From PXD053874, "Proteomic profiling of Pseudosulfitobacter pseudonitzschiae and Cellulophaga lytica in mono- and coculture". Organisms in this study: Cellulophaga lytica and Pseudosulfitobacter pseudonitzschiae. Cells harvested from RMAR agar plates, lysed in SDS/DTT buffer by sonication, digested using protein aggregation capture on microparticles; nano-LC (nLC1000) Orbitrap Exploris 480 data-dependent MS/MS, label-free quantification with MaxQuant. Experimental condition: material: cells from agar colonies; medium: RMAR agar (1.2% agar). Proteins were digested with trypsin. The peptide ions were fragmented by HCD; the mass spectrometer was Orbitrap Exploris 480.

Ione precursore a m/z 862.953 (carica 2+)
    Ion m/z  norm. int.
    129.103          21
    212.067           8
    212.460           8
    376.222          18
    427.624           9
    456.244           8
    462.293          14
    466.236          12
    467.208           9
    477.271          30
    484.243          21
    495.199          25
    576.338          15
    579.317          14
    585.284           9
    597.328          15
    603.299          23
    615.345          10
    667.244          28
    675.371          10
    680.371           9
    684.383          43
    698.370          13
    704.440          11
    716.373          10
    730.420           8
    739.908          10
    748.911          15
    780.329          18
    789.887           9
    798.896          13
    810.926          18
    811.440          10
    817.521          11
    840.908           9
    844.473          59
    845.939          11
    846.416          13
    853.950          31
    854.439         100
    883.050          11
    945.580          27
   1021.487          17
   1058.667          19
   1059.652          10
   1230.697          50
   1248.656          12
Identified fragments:
m/z 129.103: y1-H2O+
m/z 212.067: b2-NH3+
m/z 376.222: y3+
m/z 477.271: y4+
m/z 495.199: b4+
m/z 576.338: y5+
m/z 667.244: b6+
m/z 675.371: y13-H2O++
m/z 684.383: y13++
m/z 704.440: y6+
m/z 739.908: y14-H2O++
m/z 748.911: y14++
m/z 780.329: b7+
m/z 789.887: b15++
m/z 817.521: y7+
m/z 853.950: precursor-H2O++
m/z 854.439: precursor-NH3++
m/z 945.580: y9+
m/z 1021.487: b10+
m/z 1058.667: y10+
m/z 1230.697: y12+
m/z 1248.656: b12+
Shortlist:
* NNEHGDLGALKVTTQK	very high
Mods: none
Explained intensity: 60%
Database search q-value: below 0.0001
Organism: Cellulophaga lytica
Measured neutral mass: 1723.891 Da